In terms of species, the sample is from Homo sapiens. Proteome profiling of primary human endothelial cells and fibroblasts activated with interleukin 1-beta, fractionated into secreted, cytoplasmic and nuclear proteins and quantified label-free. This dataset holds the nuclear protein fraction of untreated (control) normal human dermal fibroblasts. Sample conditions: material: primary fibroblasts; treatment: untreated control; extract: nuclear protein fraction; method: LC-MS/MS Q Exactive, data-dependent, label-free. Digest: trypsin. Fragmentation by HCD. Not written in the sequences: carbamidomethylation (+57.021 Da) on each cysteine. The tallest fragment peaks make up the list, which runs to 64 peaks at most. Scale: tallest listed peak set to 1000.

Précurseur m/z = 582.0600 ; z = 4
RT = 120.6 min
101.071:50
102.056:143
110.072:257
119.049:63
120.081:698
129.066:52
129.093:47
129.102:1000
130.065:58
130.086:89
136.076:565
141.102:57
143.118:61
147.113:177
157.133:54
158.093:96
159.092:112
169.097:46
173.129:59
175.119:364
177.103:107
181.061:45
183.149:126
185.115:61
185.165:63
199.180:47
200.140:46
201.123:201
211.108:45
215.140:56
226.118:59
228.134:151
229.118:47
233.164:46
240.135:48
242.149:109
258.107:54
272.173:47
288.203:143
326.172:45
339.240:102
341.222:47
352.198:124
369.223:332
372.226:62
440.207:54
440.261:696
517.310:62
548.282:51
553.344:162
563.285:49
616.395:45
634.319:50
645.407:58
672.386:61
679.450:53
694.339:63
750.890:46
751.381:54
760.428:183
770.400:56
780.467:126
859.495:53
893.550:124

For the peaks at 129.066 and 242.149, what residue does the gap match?
The spacing of 113.083 matches leucine or isoleucine (L/I), whose residue mass is 113.084.

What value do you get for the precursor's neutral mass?
Take the m/z, subtract 1.00728, multiply what remains by 4, and you get 2324.211 Da.

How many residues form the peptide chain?
A total of 21 residues.

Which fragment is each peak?
175.119 = y1 +R; 272.173 = y2 +P; 369.223 = y3 +P; 185.115 = y3++; 440.261 = y4 +A; 553.344 = y5 +I; 780.467 = y7 +NL; 893.550 = y8 +I; 341.222 = y9+++ +K; 616.395 = y11++ +PI; 129.066 = b2 +AG; 242.149 = b3 +L; 158.093 = y1-NH3; 352.198 = y3-NH3; 101.071 = a2; 339.240 = int PIK; 679.450 = int PIKINL; 102.056 = Imm-E

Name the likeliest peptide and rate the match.
AGLNCSTENM[Oxidation]PIKINLIAPPR [99%]

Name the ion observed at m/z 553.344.
The ion y5 accounts for m/z 553.344: the last 5 residues (IAPPR), charge 1+.